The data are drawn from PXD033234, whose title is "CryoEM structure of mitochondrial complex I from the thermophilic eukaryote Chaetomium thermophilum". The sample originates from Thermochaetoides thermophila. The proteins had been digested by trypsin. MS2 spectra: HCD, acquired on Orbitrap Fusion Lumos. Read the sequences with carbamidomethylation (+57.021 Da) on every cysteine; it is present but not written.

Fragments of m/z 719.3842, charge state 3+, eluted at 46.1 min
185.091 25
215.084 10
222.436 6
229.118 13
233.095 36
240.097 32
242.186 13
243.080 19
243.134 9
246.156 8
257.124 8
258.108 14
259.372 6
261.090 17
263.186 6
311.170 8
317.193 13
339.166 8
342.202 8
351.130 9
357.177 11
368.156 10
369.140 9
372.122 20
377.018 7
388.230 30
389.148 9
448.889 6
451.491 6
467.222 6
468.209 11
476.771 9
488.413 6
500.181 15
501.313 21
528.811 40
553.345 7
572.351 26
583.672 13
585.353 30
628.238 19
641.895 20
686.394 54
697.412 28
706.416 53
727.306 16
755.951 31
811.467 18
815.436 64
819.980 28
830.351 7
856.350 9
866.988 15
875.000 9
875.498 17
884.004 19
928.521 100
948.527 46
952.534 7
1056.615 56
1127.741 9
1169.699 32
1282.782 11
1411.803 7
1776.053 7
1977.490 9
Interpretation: EMEQQVEILKLENALAAAR 99%
Formula: C92H158N26O31S; Calculated mass: 2155.1307 Da; Precursor mass error: +0.0 ppm; Share of listed intensity explained: 82%; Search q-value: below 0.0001; Source protein: Uncharacterized protein (CTHT_0011900, G0S106); Position in protein: 1018-1036; Species: Chaetomium thermophilum; Order not shown by the fragments: E1-M2, A18-R19
Fragment matches: 246.156 -> y2; 317.193 -> y3; 388.230 -> y4; 501.313 -> y5; 572.351 -> y6; 686.394 -> y7; 815.436 -> y8; 928.521 -> y9; 1056.615 -> y10; 528.811 -> y10++; 1169.699 -> y11; 585.353 -> y11++; 1282.782 -> y12; 641.895 -> y12++; 706.416 -> y13++; 755.951 -> y14++; 819.980 -> y15++; 884.004 -> y16++; 948.527 -> y17++; 261.090 -> b2; 697.412 -> y13-H2O++; 811.467 -> y15-NH3++; 875.000 -> y16-H2O++; 875.498 -> y16-NH3++; 243.080 -> b2-H2O; 372.122 -> b3-H2O; 500.181 -> b4-H2O; 628.238 -> b5-H2O; 727.306 -> b6-H2O; 856.350 -> b7-H2O; 233.095 -> a2; 229.118 -> int. VE; 240.097 -> int. EQ-H2O; 242.186 -> int. LK; 243.134 -> int. EI; 257.124 -> int. QQ; 258.108 -> int. EQ; 339.166 -> int. QVE-H2O; 342.202 -> int. VEI; 357.177 -> int. QVE; 389.148 -> int. MEQ